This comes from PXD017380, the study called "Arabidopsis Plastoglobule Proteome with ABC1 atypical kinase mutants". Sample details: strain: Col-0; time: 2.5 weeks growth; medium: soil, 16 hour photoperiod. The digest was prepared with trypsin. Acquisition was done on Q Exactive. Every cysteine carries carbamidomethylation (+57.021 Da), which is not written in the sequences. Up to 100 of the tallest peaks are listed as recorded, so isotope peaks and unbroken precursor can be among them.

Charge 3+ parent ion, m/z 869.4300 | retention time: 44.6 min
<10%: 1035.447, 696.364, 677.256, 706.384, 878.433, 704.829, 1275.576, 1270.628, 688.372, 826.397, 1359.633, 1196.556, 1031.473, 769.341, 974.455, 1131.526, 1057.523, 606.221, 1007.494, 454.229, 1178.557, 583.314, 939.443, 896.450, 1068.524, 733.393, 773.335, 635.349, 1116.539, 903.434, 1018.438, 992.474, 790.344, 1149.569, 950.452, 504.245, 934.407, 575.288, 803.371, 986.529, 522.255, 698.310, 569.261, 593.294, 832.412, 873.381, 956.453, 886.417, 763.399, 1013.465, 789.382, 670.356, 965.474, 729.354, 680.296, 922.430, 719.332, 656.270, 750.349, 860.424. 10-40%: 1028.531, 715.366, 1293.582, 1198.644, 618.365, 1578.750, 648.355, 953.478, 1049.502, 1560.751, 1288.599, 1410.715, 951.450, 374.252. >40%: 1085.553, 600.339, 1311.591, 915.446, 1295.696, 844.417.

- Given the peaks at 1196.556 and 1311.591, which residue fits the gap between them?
  The spacing of 115.035 matches aspartate (D), whose residue mass is 115.027.

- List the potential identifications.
  YLTGSLAGDNGFDPLGLAEDPENLK - 0.99

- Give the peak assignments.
  600.339 = y5; 715.366 = y6; 844.417 = y7; 915.446 = y8; 1028.531 = y9; 1085.553 = y10; 1198.644 = y11; 1295.696 = y12; 648.355 = y12++; 1410.715 = y13; 922.430 = y17++; 522.255 = b5; 635.349 = b6; 706.384 = b7; 763.399 = b8; 878.433 = b9; 992.474 = b10; 1049.502 = b11; 1196.556 = b12; 1311.591 = b13; 1578.750 = b16; 583.314 = y5-NH3; 826.397 = y7-H2O; 1068.524 = y10-NH3; 504.245 = b5-H2O; 688.372 = b7-H2O; 860.424 = b9-H2O; 974.455 = b10-H2O; 1031.473 = b11-H2O; 1178.557 = b12-H2O; 1293.582 = b13-H2O; 1560.751 = b16-H2O; 454.229 = int(PENL)

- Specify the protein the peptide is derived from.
  Chlorophyll a-b binding protein 4, chloroplastic (LHCA4, P27521), residues 66 to 90.